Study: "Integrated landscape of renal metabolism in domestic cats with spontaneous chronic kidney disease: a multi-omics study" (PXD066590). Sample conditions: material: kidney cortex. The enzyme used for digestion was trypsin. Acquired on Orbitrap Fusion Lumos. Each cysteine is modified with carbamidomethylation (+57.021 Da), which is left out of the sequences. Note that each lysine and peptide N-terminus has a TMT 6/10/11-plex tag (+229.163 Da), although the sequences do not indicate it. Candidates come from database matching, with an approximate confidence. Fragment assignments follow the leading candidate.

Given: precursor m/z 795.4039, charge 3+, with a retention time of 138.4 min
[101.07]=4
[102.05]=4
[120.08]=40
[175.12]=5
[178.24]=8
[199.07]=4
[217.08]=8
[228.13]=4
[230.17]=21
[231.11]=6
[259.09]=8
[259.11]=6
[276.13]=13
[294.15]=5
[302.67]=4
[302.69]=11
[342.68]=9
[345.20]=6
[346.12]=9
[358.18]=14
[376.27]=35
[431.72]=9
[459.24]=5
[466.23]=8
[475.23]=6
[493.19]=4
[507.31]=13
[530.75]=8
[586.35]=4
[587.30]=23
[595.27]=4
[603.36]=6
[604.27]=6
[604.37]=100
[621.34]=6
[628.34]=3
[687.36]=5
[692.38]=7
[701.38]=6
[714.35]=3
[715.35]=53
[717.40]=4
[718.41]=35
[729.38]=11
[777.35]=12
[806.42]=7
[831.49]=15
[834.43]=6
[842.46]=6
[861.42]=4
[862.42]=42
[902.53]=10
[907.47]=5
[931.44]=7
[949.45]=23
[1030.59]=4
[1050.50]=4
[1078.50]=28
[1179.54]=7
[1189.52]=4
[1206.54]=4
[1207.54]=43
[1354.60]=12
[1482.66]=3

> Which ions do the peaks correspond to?
y1 +K	376.27
y2 +M	507.31
y3 +P	604.37
y3^2	302.69
y4 +N	718.41
y5 +L	831.49
y6 +A	902.53
y7 +Q	1030.59
b1 +D	345.20
b3 +GG	459.24
b4 +Q	587.30
b5 +Q	715.35
b6 +F	862.42
b7 +S	949.45
b8 +E	1078.50
b9 +E	1207.54
b10 +F	1354.60
b11 +Q	1482.66
y3-H2O	586.35
y4-NH3	701.38
b7-H2O	931.44
b9-H2O	1189.52
a5	687.36
a6	834.43
a8	1050.50
a9	1179.54
int(SE-H2O)	199.07
int(SE)	217.08
int(LN)	228.13
int(EE)	259.09
int(QF)	276.13
int(SEE)	346.12
int(FSEE)	493.19
immonium Q	101.07
immonium E	102.05
immonium F	120.08
whole tag	230.17

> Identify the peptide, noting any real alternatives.
DGGQQFSEEFQALNPMK
Confidence in the match: almost certain

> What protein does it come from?
maleylacetoacetate isomerase (GSTZ1, A0ABI7ZNH4), residues 42 to 58.